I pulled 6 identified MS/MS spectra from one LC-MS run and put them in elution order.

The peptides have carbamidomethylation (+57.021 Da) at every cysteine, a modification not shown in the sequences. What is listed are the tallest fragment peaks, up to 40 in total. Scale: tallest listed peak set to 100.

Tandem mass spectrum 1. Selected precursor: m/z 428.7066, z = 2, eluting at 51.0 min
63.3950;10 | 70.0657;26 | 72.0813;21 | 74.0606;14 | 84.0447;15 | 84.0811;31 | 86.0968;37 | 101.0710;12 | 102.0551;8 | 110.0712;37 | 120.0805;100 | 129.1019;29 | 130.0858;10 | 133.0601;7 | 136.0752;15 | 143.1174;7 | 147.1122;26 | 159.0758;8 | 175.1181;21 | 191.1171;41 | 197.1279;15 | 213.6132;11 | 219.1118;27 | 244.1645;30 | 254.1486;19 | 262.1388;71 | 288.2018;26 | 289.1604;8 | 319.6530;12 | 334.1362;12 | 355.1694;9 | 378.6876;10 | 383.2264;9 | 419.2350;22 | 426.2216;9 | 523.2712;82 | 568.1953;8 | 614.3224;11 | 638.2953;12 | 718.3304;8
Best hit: FADPHNR (confidence 99%)
Peak assignments:
70.0657: immonium P
110.0712: immonium H
120.0805: immonium F
175.1181: y1
191.1171: a2
219.1118: b2
262.1388: y4^2+
289.1604: y2
319.6530: y5^2+
334.1362: b3
355.1694: y6^2+
426.2216: y3
523.2712: y4
638.2953: y5

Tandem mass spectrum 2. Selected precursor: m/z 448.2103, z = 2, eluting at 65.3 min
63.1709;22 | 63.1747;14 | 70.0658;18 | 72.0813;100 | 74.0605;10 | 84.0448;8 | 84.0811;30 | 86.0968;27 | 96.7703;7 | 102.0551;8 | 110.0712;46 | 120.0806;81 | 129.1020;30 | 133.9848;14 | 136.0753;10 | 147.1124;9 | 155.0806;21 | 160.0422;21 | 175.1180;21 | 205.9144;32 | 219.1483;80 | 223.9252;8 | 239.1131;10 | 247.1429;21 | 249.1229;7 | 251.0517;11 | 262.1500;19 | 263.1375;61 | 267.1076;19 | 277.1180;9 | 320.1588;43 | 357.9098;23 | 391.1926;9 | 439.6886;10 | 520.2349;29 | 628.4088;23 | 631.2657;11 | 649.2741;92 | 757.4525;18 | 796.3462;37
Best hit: VFEEESR (confidence 99%)
Peak assignments:
72.0813: immonium V
84.0448: immonium E-H2O
102.0551: immonium E
120.0806: immonium F
175.1180: y1
219.1483: a2
247.1429: b2
249.1229: int FE-CO
262.1500: y2
277.1180: int FE
391.1926: y3
520.2349: y4
631.2657: y5-H2O
649.2741: y5
796.3462: y6

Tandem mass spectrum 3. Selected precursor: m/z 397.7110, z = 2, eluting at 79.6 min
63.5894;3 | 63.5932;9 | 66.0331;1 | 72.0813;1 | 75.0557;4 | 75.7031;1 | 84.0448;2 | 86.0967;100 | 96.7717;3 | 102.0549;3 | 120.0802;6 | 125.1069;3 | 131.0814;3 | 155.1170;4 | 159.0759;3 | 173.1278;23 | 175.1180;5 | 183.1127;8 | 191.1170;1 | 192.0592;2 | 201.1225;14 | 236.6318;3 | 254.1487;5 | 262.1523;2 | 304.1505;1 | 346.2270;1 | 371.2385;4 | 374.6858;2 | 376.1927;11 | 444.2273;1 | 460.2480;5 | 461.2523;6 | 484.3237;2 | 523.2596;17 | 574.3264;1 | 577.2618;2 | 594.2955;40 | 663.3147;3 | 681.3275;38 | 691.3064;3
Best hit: LSAFNSR (confidence 85%); ISAFNSR (confidence 10%)
Mass alone cannot separate the I and L versions.
Peak assignments under the best match:
86.0967: immonium L/I
120.0802: immonium F
131.0814: int SA-CO
159.0759: int SA
173.1278: a2
175.1180: y1
183.1127: b2-H2O
201.1225: b2
254.1487: b3-H2O
262.1523: y2
376.1927: y3
523.2596: y4
594.2955: y5
663.3147: y6-H2O
681.3275: y6

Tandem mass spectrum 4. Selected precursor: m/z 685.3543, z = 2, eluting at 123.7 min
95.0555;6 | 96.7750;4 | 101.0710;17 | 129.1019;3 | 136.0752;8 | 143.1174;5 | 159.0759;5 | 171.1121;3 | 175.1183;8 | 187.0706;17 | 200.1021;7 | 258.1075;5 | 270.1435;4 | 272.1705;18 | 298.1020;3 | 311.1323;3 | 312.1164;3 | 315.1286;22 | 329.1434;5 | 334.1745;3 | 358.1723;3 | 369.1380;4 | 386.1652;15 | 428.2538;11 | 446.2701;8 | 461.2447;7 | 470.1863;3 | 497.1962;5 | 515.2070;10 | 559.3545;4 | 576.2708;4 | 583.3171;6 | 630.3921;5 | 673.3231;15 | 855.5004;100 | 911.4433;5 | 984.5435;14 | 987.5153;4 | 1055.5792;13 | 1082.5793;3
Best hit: GEQAEPQALSLAR (confidence 99%)
Peak assignments:
101.0710: immonium Q
159.0759: a2
175.1183: y1
187.0706: b2
200.1021: int QA
258.1075: int EQ
298.1020: b3-NH3
311.1323: int EQA-H2O
315.1286: b3
329.1434: int EQA
358.1723: a4
369.1380: b4-NH3
386.1652: b4
428.2538: y8^2+
446.2701: y4
497.1962: b5-H2O
515.2070: b5
559.3545: y5
583.3171: y11-H2O^2+
630.3921: y6
855.5004: y8
984.5435: y9
1055.5792: y10

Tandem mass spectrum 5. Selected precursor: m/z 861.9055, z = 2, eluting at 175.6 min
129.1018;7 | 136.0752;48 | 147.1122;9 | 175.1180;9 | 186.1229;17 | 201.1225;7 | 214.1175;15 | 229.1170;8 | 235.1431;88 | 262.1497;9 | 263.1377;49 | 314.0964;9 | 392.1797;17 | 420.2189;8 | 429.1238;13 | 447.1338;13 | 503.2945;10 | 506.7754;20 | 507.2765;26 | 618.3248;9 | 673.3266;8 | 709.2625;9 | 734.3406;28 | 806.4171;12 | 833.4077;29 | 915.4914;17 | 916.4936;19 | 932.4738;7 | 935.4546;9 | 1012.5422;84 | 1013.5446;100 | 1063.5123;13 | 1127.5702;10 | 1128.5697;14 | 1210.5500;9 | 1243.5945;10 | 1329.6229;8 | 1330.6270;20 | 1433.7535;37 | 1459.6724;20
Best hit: NVADLM[+15.9949]QEGSTWLSR (confidence 90%)
Peak assignments:
175.1180: y1
186.1229: a2
214.1175: b2
262.1497: y2
806.4171: y7
935.4546: y8
1063.5123: y9
1210.5500: y10

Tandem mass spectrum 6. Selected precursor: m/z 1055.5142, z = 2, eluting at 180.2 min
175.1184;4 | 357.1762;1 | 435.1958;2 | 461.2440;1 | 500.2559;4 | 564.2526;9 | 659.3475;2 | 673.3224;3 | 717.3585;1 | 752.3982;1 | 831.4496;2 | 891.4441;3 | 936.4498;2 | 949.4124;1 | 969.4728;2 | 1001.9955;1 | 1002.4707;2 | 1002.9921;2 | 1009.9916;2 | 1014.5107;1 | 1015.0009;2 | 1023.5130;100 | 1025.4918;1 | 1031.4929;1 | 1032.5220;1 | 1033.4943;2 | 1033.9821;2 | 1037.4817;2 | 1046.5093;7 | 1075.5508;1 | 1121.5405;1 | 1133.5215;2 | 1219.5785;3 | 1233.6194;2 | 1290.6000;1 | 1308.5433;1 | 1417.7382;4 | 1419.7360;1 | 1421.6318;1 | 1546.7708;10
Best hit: YRDILTEAGAEVLDNQM[+15.9949]R (confidence 90%)
Peak assignments:
175.1184: y1
357.1762: int GAEV
435.1958: b3
500.2559: y4-CH4SO
564.2526: y4
891.4441: b7
1002.4707: b9-NH3
1023.5130: precursor-CH4SO^2+
1046.5093: precursor-H2O^2+
1219.5785: b11
1546.7708: b14

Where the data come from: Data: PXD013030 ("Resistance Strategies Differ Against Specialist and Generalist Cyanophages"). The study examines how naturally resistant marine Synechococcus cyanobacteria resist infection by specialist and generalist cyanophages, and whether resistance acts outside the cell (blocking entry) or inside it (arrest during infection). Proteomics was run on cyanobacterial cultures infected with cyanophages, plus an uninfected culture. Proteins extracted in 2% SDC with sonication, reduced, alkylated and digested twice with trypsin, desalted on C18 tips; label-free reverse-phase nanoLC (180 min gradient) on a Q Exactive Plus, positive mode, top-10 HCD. Sample details: organism: Synechococcus; treatment: cyanophage infection. The digest was prepared with trypsin. How were the ions fragmented? By HCD.